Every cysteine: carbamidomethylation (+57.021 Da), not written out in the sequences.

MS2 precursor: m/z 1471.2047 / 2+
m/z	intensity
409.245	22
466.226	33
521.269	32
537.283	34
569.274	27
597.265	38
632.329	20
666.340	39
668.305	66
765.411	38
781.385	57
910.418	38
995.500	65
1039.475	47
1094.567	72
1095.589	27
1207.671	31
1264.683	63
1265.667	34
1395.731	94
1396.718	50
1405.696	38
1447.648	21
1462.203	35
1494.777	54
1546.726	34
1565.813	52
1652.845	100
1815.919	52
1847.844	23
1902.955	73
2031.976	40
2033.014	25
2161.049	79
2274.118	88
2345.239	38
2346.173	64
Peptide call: MPDGPVALEESYSAVMGIVTEVEQYVK
Posterior probability: 0.99
Other contenders: none in contention
Calculated monoisotopic mass: 2940.4137 Da
Matched intensity: 81%
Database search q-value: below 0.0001
Precursor neutral mass: 2940.395 Da
Residues whose order the peaks leave open: P2-V6, T20-E21, E23-Q24, Y25-K27
Marked peaks: y3 at 409.245, y5 at 666.340, y6 at 765.411, y8 at 995.500, y9 at 1094.567, y10 at 1207.671, y11 at 1264.683, y12 at 1395.731, y13 at 1494.777, y14 at 1565.813, y15 at 1652.845, y16 at 1815.919, y17 at 1902.955, y18 at 2031.976, y19 at 2161.049, y20 at 2274.118, y26 2+ at 1405.696, b6 at 597.265, b7 at 668.305, b8 at 781.385, b9 at 910.418, b10 at 1039.475, b14 at 1447.648, b15 at 1546.726, b18 at 1847.844, a6 at 569.274, p-H2O 2+ at 1462.203, PDGPV internal at 466.226

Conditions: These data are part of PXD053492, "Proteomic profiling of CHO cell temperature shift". Sample from Cricetulus griseus. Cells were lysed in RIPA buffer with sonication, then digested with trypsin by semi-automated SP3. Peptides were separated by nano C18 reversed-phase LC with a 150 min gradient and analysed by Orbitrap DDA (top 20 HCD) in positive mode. Sample conditions: strain: CHO-K1 (monoclonal antibody producing); material: cells; medium: SFM-II; treatment: 37 °C (no shift). The proteins had been digested by trypsin. Precursors were fragmented using HCD; instrument: Orbitrap Eclipse.